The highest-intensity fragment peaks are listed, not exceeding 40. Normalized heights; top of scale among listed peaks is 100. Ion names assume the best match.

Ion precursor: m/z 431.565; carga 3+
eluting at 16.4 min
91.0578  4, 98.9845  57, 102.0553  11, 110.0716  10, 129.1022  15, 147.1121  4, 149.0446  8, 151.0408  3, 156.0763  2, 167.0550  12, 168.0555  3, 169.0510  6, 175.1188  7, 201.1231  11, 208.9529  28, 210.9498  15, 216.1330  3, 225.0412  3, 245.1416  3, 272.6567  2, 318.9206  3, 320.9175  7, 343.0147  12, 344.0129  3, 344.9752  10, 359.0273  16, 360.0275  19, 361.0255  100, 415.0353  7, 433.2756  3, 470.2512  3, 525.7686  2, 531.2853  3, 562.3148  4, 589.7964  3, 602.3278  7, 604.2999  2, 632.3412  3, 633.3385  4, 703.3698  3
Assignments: y1 147.1121, y4 433.2756, y5 562.3148, b5 531.2853, b6 602.3278, y1-18 129.1022, y5-18^2 272.6567, E immonium 102.0553
Proposed sequence: SRLSSAEEASKK, highly likely, 90%
Molecular formula: C52H93N17O21 | Calculated monoisotopic mass: 1291.6732 Da | Matched intensity: 12% | Bonds covered: 5 of 11 | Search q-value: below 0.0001 | From protein: Protein FRA10AC1 (FRA10AC1, Q70Z53) | Protein positions: 248-259 | Residues whose order the peaks leave open: S1-S5, A9-K11

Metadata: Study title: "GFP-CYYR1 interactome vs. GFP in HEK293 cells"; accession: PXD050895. Taxonomy: Homo sapiens. The study asks which proteins interact with the previously uncharacterised protein CYYR1. HEK293 cells were transfected with GFP-CYYR1 or GFP alone, and lysates were purified on GFP-Trap resin and compared by label-free quantitative proteomics, with five biological replicates per condition. Recorded for this sample: strain: HEK293; material: cell lysate; extract: GFP-Trap affinity pull-down. Digest: trypsin. Instrument and fragmentation method: Q Exactive HF-X, HCD.